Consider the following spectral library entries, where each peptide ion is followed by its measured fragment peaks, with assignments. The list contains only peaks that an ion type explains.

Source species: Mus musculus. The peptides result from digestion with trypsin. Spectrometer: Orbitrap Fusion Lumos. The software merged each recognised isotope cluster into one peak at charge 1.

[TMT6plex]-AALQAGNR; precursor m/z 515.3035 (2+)
86.0966 ... 11 "imm L/I"
112.0872 ... 14 "imm R-NH3"
158.0927 ... 18 "y1-NH3"
175.1194 ... 63 "y1"
230.1708 ... 75 "cleaved tag"
272.1362 ... 20 "y2-NH3"
273.2132 ... 25 "a1"
301.2083 ... 52 "b1"
329.1582 ... 11 "y3-NH3"
344.2507 ... 13 "a2"
372.2459 ... 77 "b2"
400.1950 ... 15 "y4-NH3"
417.2217 ... 13 "y4"
457.3352 ... 14 "a3"
485.3303 ... 98 "b3"
506.3000 ... 15 "parent-H2O++"
545.2806 ... 14 "y5"
585.3945 ... 17 "a4"
613.3892 ... 117 "b4"
658.3655 ... 30 "y6"
684.4264 ... 51 "b5"
729.4033 ... 65 "y7"
741.4489 ... 50 "b6"
855.4923 ... 13 "b7"
1029.6039 ... 999 "parent"
Confidence: 0.99

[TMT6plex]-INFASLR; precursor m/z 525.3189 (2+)
86.0965 ... 37 "imm L/I"
120.0810 ... 15 "imm F"
158.0926 ... 17 "y1-NH3"
175.1193 ... 70 "y1"
230.1707 ... 60 "cleaved tag"
271.1772 ... 13 "y2-NH3"
315.2601 ... 19 "a1"
343.2555 ... 24 "b1"
457.2986 ... 29 "b2"
516.3160 ... 17 "parent-H2O++"
576.3724 ... 13 "a3"
604.3677 ... 39 "b3"
675.4048 ... 52 "b4"
707.3861 ... 50 "y6"
744.4269 ... 27 "b5-H2O"
762.4379 ... 76 "b5"
875.5202 ... 17 "b6"
1049.6342 ... 999 "parent"
Confidence: 0.99